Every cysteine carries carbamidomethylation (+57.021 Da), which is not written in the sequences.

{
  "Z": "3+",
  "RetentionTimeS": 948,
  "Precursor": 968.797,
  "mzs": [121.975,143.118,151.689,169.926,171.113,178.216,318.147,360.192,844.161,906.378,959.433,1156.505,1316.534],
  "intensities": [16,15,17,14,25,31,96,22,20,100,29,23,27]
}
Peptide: GIM(ox)VLAGDTLPIEVYCHLPVMCEDR (0.90)
Formula: C125H202N32O39S4; Theoretical neutral mass: 2903.3690 Da; Matched intensity: 78%; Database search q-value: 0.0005; Order not shown by the fragments: G1-I2, V4-L10, P11-Y15, H17-L18, P19-R25
Peak assignments: {"y7": 906.38, "b3": 318.15, "y15^2": 959.43, "y10": 1316.53, "b2": 171.11, "y9": 1156.51, "int(IM(ox)V)": 360.19, "a2": 143.12}

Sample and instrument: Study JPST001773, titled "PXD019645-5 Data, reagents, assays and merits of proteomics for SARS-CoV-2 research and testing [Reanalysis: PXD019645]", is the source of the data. Digested with trypsin. Data acquired on Orbitrap Fusion Lumos.